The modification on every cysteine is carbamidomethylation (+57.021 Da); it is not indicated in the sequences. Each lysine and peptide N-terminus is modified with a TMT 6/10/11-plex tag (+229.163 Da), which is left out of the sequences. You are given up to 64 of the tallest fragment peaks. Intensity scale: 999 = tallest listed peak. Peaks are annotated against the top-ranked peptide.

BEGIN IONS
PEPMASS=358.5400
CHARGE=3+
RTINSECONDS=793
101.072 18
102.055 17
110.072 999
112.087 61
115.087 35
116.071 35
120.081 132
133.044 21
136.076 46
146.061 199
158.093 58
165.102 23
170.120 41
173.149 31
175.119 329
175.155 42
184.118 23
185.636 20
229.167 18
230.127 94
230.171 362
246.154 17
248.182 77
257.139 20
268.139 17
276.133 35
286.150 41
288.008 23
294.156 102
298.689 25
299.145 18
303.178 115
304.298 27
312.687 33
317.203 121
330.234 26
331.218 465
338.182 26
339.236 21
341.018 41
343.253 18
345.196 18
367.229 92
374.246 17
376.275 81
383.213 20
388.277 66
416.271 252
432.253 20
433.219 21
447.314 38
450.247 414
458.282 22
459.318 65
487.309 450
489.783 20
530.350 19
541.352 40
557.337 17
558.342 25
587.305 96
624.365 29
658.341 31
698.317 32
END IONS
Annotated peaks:
* 175.119 = y1
* 303.178 = y2
* 450.247 = y3
* 587.305 = y4
* 294.156 = y4++
* 658.341 = y5
* 317.203 = b1
* 416.271 = b2
* 487.309 = b3
* 624.365 = b4
* 312.687 = b4++
* 158.093 = y1-NH3
* 286.150 = y2-NH3
* 433.219 = y3-NH3
* 388.277 = a2
* 459.318 = a3
* 276.133 = internal FQ
* 101.072 = imm. Q
* 110.072 = imm. H
* 112.087 = imm. R-NH3
* 120.081 = imm. F
* 230.171 = cleaved tag
Proposed sequence: SVAHFQR
Certainty: 99%
Elemental formula: C45[13C]4H77N14[15N]O12; Precursor error: +0.1 ppm; Matched intensity: 67%; Backbone bonds with an ion: 6 of 6; Species: Rattus norvegicus

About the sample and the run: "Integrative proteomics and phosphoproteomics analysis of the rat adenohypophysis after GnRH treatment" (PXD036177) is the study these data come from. The biological source of the sample is Rattus norvegicus. Recorded for this sample: material: adenohypophysis; multiplexed conditions: negative control and GnRH (gonadorelin) treated. Enzyme: trypsin. These are HCD spectra acquired on Q Exactive HF.